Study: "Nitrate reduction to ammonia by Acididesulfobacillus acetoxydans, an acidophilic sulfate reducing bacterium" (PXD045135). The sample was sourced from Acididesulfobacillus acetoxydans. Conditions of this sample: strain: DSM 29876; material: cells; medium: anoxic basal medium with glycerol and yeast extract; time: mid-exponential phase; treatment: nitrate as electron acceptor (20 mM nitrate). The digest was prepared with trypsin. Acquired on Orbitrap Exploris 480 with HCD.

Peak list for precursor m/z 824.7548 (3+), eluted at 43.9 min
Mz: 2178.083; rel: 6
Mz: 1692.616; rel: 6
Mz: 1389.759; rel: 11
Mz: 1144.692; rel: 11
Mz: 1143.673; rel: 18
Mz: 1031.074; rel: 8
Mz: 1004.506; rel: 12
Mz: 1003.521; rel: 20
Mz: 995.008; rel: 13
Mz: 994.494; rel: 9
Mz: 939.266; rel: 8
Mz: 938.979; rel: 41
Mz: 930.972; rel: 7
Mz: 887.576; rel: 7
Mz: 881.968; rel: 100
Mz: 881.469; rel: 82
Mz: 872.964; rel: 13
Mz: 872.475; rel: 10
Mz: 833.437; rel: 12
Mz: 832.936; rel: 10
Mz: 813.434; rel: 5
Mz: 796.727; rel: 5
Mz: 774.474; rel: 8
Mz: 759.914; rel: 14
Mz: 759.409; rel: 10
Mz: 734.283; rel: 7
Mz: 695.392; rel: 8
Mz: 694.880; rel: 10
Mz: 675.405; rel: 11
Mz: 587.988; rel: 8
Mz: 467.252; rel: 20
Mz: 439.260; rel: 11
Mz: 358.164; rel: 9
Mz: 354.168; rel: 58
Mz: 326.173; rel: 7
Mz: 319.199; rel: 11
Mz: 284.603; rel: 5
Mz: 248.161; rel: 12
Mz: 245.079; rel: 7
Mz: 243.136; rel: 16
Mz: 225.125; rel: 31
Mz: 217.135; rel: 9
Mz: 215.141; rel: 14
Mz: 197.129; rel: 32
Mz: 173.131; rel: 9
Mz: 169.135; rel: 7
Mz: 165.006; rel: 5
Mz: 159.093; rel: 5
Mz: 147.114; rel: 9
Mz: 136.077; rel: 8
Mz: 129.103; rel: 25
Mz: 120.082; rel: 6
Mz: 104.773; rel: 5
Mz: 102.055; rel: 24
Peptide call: [Glu->pyro-Glu]-EIELEDPFENMGAQLVKEVATK
Certainty: long shot, 35%
Observed mass: 2471.243 Da
Identified fragments:
- y16++ isotope, 881.968
- y16++, 881.469
- b3, 354.168
- y17++, 938.979
- a2, 197.129
- b2, 225.125
- y1-H2O, 129.103
- imm. E, 102.055
- b4, 467.252
- y11, 1143.673
- int(IE), 243.136
- int(IE-CO), 215.141
- y14++ isotope, 759.914
- y16-NH3++, 872.964
- y2, 248.161
- y15++ isotope, 833.437
- y3, 319.199
- a4, 439.260
- y6, 675.405
- y14++, 759.409
- y13++, 694.880
- y15++, 832.936
- y18-H2O++, 994.494
- int(LED), 358.164
- y1, 147.114
- y7, 774.474
- a3, 326.173
- int(ED), 245.079
- imm. F, 120.082